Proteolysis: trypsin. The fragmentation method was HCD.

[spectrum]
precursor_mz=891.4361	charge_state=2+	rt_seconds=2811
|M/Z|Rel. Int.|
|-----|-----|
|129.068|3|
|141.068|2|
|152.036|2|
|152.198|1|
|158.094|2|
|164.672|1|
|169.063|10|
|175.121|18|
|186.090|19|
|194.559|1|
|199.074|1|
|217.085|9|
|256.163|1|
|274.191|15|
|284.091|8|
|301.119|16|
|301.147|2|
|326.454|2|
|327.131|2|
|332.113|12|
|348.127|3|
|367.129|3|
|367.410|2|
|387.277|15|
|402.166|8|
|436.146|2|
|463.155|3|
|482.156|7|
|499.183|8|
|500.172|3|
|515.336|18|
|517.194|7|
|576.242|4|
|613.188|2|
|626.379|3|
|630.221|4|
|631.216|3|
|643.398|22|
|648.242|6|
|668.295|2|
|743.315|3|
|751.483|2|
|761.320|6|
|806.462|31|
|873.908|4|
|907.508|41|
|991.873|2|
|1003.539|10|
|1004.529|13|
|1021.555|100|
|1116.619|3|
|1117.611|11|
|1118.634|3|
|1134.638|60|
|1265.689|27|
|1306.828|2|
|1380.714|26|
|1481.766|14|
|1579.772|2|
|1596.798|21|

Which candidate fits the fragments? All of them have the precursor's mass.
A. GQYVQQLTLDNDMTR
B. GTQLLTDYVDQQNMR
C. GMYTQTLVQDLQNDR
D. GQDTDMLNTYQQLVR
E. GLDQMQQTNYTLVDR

D - GQDTDMLNTYQQLVR. Matching the b and y ions to the spectrum gives 3 for A, 1 for B, 1 for C, 19 for D and 1 for E.

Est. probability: 99%
Peak labels:
* 158.094 = a2
* 169.063 = b2-NH3
* 175.121 = y1
* 186.090 = b2
* 199.074 = internal-DT-H2O
* 217.085 = internal-DT
* 274.191 = y2
* 284.091 = b3-NH3
* 301.119 = b3
* 332.113 = internal-DTD
* 348.127 = internal-TDM
* 387.277 = y3
* 402.166 = b4
* 463.155 = internal-DTDM
* 499.183 = b5-H2O
* 500.172 = b5-NH3
* 515.336 = y4
* 517.194 = b5
* 626.379 = y5-NH3
* 630.221 = b6-H2O
* 631.216 = b6-NH3
* 643.398 = y5
* 648.242 = b6
* 743.315 = b7-H2O
* 761.320 = b7
* 806.462 = y6
* 907.508 = y7
* 1003.539 = y8-H2O
* 1004.529 = y8-NH3
* 1021.555 = y8
* 1116.619 = y9-H2O
* 1117.611 = y9-NH3
* 1134.638 = y9
* 1265.689 = y10
* 1380.714 = y11
* 1481.766 = y12
* 1579.772 = y13-NH3
* 1596.798 = y13